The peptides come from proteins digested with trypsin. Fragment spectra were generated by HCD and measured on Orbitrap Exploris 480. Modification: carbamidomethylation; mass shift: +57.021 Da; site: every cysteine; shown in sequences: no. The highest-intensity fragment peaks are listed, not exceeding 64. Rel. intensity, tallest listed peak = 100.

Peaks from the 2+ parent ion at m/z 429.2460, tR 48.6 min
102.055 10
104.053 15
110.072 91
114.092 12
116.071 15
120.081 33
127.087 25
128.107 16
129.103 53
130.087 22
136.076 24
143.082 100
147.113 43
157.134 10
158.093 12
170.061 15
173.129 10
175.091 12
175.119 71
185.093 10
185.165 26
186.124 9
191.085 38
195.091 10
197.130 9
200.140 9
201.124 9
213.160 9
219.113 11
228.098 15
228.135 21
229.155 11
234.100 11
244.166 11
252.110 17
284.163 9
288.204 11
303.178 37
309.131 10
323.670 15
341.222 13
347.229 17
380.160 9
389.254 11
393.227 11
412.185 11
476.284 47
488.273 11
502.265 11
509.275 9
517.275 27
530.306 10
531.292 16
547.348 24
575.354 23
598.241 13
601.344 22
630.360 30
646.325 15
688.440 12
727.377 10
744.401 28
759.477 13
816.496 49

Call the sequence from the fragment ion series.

The precursor has m/z 429.2460 and charge 2+, which gives a neutral mass of 856.477 Da.

y series, read from the C-terminus, beginning at water plus a proton (19.018):
y1 175.119: +156.101 = R
y2 303.178: +128.059 = Q
y4 531.292: +228.114 = a gap that fits D + L/I, or E + V (order open)
y5 630.360: +99.068 = V
y6 744.401: +114.041 = N
Step from the last y ion to MH+: 113.08 = L/I

From these steps alone: LNV[228.114]QR. L is written for L/I.

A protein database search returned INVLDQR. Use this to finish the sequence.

- LD: calculated 228.111, observed 228.114
Whole peptide: calculated 856.477 Da, measured 856.477.

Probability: 0.95
Interpreted peaks: 158.093 -> y1-NH3 | 175.119 -> y1 | 200.140 -> a2 | 228.135 -> b2 | 303.178 -> y2 | 531.292 -> y4 | 630.360 -> y5 | 727.377 -> y6-NH3 | 744.401 -> y6